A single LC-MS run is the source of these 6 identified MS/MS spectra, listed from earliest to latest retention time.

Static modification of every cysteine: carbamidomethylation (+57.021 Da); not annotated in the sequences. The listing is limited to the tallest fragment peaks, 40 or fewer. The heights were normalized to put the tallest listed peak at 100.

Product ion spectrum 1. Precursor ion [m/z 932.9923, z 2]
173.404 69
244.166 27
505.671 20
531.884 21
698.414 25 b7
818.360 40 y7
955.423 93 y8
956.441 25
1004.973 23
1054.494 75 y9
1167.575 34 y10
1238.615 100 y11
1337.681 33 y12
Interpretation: LATELVALVHGQEEAER - fairly confident
Error: +0.5 ppm | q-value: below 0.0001 | Neutral mass: 1863.970 Da

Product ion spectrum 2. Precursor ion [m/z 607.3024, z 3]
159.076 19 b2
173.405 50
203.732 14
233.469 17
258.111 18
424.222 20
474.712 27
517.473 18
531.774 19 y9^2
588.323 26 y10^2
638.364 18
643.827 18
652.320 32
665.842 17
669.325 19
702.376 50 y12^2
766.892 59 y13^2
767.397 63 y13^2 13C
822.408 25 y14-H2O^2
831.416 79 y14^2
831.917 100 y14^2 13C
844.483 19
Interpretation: SAEEEVLDRITDTDVK - fairly confident
Error: +0.4 ppm | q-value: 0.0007 | Neutral mass: 1818.885 Da

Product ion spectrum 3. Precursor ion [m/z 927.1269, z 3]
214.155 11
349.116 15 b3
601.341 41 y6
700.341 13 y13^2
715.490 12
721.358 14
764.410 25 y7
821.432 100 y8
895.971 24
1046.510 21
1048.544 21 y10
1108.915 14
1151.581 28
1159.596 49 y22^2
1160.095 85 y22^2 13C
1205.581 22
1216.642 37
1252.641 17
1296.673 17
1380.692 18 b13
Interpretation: TSCIGDVVVHQLAFGM(ox)NLGYGAAINR - fairly confident
Error: +0.3 ppm | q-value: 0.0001 | Neutral mass: 2778.359 Da

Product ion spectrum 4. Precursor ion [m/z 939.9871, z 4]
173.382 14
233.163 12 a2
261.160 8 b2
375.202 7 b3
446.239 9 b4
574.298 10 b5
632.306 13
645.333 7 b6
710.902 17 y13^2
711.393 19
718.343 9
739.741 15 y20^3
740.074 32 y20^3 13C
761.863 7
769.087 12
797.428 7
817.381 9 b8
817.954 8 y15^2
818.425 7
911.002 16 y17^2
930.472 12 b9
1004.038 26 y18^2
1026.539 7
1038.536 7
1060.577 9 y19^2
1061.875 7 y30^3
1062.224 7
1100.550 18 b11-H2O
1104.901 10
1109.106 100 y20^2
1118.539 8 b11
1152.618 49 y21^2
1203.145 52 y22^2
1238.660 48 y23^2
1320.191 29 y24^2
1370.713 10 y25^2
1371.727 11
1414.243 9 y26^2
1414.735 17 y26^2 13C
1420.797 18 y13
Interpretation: FLNAQAGDLSTYATSPIWSVVDGPWKLKSFTTAGK - confident
Error: -0.2 ppm | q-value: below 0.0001 | Neutral mass: 3755.919 Da

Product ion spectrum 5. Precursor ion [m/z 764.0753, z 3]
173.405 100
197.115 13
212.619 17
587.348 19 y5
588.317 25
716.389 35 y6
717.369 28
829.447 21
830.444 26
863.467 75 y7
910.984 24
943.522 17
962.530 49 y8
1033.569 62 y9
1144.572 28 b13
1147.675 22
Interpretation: LAVTSPGGM(ox)TAAAIAVFEELGLR - fairly confident
Error: +0.1 ppm | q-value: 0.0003 | Neutral mass: 2289.204 Da

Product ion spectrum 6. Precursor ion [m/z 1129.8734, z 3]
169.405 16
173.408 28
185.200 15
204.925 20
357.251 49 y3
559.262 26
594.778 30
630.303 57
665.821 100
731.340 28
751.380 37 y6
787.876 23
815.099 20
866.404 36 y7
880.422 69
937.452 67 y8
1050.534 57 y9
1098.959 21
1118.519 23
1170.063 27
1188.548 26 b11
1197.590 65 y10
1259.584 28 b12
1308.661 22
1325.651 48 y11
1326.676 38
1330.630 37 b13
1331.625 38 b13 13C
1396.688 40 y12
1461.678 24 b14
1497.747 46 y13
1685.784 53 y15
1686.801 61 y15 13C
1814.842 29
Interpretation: LPNEVSYDQAAAAMLQGMTAQFLADSCFPLK - fairly confident
Error: -0.0 ppm | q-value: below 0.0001 | Neutral mass: 3386.598 Da

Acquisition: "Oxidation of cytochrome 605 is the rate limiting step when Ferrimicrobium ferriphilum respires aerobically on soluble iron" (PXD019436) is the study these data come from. Species of origin: Ferrimicrobium acidiphilum DSM 19497. Protein digestion was performed with trypsin. Spectra were recorded on Orbitrap Fusion using HCD fragmentation.